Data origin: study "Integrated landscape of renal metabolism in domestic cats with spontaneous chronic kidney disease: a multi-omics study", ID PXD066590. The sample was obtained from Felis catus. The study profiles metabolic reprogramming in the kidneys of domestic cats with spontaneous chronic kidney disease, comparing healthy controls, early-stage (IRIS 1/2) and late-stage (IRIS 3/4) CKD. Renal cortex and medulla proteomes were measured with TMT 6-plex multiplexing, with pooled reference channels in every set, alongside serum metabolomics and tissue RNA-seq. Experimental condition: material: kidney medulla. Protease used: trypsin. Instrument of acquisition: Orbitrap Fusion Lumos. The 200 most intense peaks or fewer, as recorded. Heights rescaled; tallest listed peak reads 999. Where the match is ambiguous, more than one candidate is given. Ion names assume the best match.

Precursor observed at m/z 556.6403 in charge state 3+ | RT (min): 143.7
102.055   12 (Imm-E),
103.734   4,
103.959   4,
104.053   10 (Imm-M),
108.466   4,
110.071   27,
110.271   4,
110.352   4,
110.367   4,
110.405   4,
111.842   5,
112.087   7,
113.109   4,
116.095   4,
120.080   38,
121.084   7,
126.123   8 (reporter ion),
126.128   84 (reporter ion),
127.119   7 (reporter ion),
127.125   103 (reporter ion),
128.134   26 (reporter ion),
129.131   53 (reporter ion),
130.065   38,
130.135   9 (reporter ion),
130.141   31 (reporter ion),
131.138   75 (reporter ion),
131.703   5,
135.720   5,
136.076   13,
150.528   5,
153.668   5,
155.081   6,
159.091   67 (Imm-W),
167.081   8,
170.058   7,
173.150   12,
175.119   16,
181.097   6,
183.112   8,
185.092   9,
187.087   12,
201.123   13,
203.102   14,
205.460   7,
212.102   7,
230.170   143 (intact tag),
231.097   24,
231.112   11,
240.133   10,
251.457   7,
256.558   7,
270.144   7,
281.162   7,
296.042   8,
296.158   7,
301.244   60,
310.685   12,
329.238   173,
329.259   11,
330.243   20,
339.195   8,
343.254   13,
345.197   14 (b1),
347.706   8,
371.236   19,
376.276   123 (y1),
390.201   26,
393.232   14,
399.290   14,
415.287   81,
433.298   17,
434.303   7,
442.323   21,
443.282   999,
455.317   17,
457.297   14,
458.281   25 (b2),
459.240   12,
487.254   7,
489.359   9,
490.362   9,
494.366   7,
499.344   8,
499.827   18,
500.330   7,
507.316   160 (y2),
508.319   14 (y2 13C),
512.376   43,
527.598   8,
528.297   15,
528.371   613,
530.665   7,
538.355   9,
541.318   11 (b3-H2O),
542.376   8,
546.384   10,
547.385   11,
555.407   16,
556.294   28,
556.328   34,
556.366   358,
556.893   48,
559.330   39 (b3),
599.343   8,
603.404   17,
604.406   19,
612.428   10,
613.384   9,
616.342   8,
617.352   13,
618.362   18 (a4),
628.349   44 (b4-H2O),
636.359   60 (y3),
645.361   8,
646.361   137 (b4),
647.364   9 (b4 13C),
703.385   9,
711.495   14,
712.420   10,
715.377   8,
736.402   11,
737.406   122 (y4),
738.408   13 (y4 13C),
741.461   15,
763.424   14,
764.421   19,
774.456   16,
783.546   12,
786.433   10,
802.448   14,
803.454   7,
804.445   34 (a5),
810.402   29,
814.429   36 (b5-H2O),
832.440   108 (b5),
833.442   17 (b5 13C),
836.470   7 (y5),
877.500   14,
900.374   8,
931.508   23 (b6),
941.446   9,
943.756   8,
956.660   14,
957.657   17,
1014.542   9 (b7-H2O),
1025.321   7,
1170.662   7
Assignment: (+229.16)-DLTSWVTEMK(+229.16), probability 99%
PTMs: a TMT 6/10/11-plex tag on the N-terminus and a TMT 6/10/11-plex tag on K10
Molecular formula: C69[13C]8H124N14[15N]2O22S
Calculated monoisotopic mass: 1666.9006 Da
Matched intensity: 32%
Bond coverage: 9 of 9
Source protein: Spectrin alpha, non-erythrocytic 1 (SPTAN1, A0ABI8AFI9)
Residues: 372-381
Organism: Felis catus
Measured neutral mass: 1666.899 Da
Order not fixed by the main ion series: none